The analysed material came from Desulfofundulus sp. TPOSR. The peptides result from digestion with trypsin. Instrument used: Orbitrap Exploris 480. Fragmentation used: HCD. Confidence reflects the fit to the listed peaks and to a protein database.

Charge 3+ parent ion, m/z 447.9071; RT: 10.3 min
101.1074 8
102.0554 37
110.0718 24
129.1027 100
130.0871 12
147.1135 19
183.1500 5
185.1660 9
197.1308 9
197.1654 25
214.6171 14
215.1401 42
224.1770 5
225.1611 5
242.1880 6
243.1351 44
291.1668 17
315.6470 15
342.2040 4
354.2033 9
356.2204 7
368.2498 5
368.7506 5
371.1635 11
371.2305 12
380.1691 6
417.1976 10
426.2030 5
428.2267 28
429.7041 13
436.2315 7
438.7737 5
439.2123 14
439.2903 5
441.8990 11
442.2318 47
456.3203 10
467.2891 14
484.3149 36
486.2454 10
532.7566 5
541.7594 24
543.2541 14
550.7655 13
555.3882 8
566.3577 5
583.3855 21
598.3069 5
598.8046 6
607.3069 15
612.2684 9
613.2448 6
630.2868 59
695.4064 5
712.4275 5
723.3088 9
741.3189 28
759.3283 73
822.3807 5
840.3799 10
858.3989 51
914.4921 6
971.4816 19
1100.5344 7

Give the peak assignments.
147.1135  y1
291.1668  y3
428.2267  y4
214.6171  y4++
543.2541  y5
630.2868  y6
315.6470  y6++
759.3283  y7
380.1691  y7++
858.3989  y8
429.7041  y8++
971.4816  y9
486.2454  y9++
1100.5344  y10
550.7655  y10++
607.3069  y11++
242.1880  b2
371.2305  b3
484.3149  b4
583.3855  b5
712.4275  b6
914.4921  b8
598.3069  b11++
129.1027  y1-H2O
130.0871  y1-NH3
741.3189  y7-H2O
371.1635  y7-H2O++
541.7594  y10-H2O++
224.1770  b2-H2O
225.1611  b2-NH3
354.2033  b3-NH3
467.2891  b4-NH3
566.3577  b5-NH3
695.4064  b6-NH3
101.1074  a1
456.3203  a4
555.3882  a5
441.8990  parent-H2O+++
442.2318  parent-NH3+++
215.1401  int IE-CO
243.1351  int IE
342.2040  int EIV
356.2204  int IEI
102.0554  E immonium
110.0718  H immonium
598.8046  b11++ 13C

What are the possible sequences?
KIEIVESDHGSK
Confidence: 0.99